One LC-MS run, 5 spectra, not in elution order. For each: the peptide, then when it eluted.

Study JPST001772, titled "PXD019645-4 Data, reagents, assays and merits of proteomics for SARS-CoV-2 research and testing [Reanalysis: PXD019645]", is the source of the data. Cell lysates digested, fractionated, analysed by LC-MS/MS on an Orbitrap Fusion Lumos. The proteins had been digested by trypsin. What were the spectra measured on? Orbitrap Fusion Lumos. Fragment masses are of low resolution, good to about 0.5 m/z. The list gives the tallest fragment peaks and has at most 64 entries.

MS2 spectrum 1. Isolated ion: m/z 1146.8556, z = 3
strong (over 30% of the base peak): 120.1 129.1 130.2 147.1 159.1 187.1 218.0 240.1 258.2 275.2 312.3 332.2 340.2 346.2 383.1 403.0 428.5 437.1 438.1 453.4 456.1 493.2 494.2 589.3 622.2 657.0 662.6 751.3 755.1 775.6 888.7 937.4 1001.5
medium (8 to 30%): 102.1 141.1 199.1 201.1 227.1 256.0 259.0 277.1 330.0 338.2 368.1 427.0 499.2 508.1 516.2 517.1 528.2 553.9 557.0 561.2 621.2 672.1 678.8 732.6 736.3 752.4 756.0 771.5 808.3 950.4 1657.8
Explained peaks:
| m/z | ion |
|---|---|
| 147.1 | y1 |
| 218.0 | y2 |
| 275.2 | y3 |
| 346.2 | y4 |
| 493.2 | y5 |
| 622.2 | y6 |
| 751.3 | y7 |
| 937.4 | y9 |
| 775.6 | y14++ |
| 888.7 | y16++ |
| 1001.5 | y18++ |
| 187.1 | b2 |
| 589.3 | b6 |
| 129.1 | y1-H2O |
| 201.1 | y2-NH3 |
| 240.1 | b3-H2O |
| 159.1 | a2 |
| 561.2 | a6 |
| 120.1 | F immonium |
Call: GEASEDLC[Carbamidomethyl]EM[Oxidation]ALDPELLLLRDDGEEEFAGAK (confidence 99%)
Eluted at 15.7 min

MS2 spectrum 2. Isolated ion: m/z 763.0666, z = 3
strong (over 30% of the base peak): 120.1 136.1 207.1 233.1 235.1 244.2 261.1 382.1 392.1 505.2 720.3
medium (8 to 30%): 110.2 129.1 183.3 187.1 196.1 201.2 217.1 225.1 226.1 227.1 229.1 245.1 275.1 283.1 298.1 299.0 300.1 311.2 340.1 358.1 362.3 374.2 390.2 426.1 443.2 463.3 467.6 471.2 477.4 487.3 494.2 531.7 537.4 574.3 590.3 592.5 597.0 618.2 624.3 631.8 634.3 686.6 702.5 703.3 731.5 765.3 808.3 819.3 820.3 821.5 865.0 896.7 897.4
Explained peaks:
| m/z | ion |
|---|---|
| 275.1 | y2 |
| 463.3 | y4 |
| 720.3 | y6 |
| 819.3 | y7 |
| 531.7 | y10++ |
| 897.4 | y16++ |
| 235.1 | b2 |
| 382.1 | b3 |
| 129.1 | y1-H2O |
| 574.3 | y5-H2O |
| 703.3 | y6-NH3 |
| 217.1 | b2-H2O |
| 590.3 | b5-H2O |
| 207.1 | a2 |
| 362.3 | y3 or b6++ |
| 120.1 | F immonium |
| 136.1 | Y immonium |
| 820.3 | y7 iso1 |
Call: AYFILDEFLLGGEVQETSKK (confidence 99%)
Eluted at 16.0 min

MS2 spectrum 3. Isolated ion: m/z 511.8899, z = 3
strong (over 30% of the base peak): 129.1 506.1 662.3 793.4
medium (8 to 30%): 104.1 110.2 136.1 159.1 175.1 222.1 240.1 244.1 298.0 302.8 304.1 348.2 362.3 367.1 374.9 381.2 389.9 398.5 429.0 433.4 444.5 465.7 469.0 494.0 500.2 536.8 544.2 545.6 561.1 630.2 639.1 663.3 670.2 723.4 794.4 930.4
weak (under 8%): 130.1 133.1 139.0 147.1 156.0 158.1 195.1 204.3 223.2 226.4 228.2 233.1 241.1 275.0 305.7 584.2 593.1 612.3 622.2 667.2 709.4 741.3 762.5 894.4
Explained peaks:
| m/z | ion |
|---|---|
| 175.1 | y1 |
| 304.1 | y2 |
| 561.1 | y4 |
| 662.3 | y5 |
| 793.4 | y6 |
| 930.4 | y7 |
| 465.7 | y7++ |
| 545.6 | y8++ |
| 639.1 | y9++ |
| 469.0 | y10+++ |
| 302.8 | b4++ |
| 741.3 | b5 |
| 158.1 | y1-NH3 |
| 544.2 | y4-NH3 |
| 536.8 | y8-H2O++ |
| 240.1 | b2-H2O |
| 506.1 | p-H2O+++ |
| 104.1 | M immonium |
| 110.2 | H immonium |
| 159.1 | W immonium |
| 663.3 | y5 iso1 |
| 794.4 | y6 iso1 |
Call: EKWC[Carbamidomethyl]HMTQEER (confidence 99%)
Eluted at 3.8 min

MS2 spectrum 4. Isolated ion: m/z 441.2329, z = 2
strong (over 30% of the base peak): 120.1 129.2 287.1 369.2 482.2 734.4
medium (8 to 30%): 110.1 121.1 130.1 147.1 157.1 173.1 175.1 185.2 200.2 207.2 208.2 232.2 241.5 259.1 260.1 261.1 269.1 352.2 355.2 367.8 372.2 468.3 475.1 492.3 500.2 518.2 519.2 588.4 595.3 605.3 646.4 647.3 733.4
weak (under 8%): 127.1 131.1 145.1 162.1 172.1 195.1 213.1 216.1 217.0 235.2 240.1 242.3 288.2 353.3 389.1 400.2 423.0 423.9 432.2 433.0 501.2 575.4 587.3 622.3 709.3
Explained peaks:
| m/z | ion |
|---|---|
| 175.1 | y1 |
| 232.2 | y2 |
| 369.2 | y3 |
| 482.2 | y4 |
| 595.3 | y5 |
| 355.2 | y6++ |
| 173.1 | b2 |
| 287.1 | b3 |
| 400.2 | b4 |
| 157.1 | y1-H2O |
| 352.2 | y3-NH3 |
| 269.1 | b3-H2O |
| 145.1 | a2 |
| 259.1 | a3 |
| 372.2 | a4 |
| 622.3 | a6 |
| 110.1 | H immonium |
Call: DGNIIHGR (confidence 99%)
Eluted at 3.6 min

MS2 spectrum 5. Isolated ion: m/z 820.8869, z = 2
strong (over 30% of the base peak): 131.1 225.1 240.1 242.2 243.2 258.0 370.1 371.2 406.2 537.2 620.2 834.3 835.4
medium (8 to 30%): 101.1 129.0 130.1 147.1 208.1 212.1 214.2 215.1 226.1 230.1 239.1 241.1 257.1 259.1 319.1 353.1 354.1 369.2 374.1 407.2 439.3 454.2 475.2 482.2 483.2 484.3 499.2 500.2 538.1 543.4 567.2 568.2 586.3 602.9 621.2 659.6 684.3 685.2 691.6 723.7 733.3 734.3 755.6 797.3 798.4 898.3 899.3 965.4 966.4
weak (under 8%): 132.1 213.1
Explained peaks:
| m/z | ion |
|---|---|
| 147.1 | y1 |
| 319.1 | y3 |
| 406.2 | y4 |
| 537.2 | y5 |
| 684.3 | y6 |
| 797.3 | y7 |
| 898.3 | y8 |
| 242.2 | b2 |
| 370.1 | b3 |
| 499.2 | b4 |
| 129.0 | y1-H2O |
| 225.1 | b2-NH3 |
| 353.1 | b3-NH3 |
| 482.2 | b4-NH3 |
| 214.2 | a2 |
| 407.2 | y4 iso1 |
| 538.1 | y5 iso1 |
Call: LQQELMTLM[Oxidation]MSGDK (confidence 95%)
Eluted at 11.1 min